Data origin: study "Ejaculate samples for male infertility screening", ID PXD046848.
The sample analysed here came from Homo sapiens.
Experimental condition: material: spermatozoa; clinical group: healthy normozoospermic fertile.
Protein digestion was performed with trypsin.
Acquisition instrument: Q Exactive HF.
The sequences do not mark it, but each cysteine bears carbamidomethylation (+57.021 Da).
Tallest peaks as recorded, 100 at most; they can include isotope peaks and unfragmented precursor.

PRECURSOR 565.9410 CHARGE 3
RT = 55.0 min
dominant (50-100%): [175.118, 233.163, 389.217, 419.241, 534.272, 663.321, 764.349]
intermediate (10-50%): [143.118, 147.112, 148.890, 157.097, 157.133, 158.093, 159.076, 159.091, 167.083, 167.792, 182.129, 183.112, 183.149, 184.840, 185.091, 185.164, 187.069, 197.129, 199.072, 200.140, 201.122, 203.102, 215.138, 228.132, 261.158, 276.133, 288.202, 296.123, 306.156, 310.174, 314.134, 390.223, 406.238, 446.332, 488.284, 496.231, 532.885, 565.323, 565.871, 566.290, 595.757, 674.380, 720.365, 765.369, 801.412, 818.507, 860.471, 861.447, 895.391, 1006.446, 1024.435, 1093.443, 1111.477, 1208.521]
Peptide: IFQVPSEMTEDIMR
Reliability: 0.99
Could also be: none in contention
Chemical formula: C73H118N18O24S2 | Calculated monoisotopic mass: 1694.8008 Da | Precursor error: +0.2 ppm | Intensity explained: 55% | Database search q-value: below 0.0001 | Precursor neutral mass: 1694.801 Da
Peaks accounted for: 175.118 y1 +R, 306.156 y2 +M, 419.241 y3 +I, 534.272 y4 +D, 764.349 y6 +TE, 895.391 y7 +M, 1024.435 y8 +E, 1111.477 y9 +S, 1208.521 y10 +P, 261.158 b2 +IF, 389.217 b3 +Q, 488.284 b4 +V, 801.412 b7 +PSE, 158.093 y1-NH3, 1093.443 y9-H2O, 595.757 y10-H2O++, 233.163 a2, 157.097 internal PS-CO, 185.091 internal PS, 197.129 internal VP, 200.140 internal QV-CO, 228.132 internal QV, 276.133 internal FQ, 296.123 internal PSE-H2O, 314.134 internal PSE, 390.223 b3 M+1